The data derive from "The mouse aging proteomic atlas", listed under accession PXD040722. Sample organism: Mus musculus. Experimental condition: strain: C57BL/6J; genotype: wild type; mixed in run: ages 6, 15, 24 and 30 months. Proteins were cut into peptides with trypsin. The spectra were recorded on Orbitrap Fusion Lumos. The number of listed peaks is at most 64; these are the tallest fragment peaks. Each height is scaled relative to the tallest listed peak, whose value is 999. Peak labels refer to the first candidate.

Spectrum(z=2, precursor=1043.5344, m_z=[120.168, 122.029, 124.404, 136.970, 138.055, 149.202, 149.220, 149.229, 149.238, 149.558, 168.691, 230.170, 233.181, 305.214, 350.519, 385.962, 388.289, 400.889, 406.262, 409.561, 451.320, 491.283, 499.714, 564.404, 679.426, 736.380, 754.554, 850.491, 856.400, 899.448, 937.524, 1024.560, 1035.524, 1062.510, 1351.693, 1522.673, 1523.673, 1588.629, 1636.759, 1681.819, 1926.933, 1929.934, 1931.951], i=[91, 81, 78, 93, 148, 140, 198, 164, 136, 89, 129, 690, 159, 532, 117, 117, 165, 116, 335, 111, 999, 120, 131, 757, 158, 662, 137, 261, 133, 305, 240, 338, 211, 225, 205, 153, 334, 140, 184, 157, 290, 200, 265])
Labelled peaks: whole tag at 305.214; b(1) at 406.262; y(1) at 451.320; y(2) at 564.404; y(3) at 679.426; b(5) at 736.380; y(5) at 850.491; b(6) at 899.448; y(6) at 937.524; y(7) at 1024.560; b(7) at 1062.510; b(12) at 1522.673
Candidate: (+304.21)-TGTGDYYSSGNDLK(+304.21) (0.99)
Monoisotopic mass: 2085.0512 Da | Intensity explained: 48% | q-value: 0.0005 | Protein match: Enoyl-CoA delta isomerase 3, peroxisomal (Eci3, Q78JN3) | Protein's organism: Mus musculus | Stretches of unproven order: G2-D5, G10-N11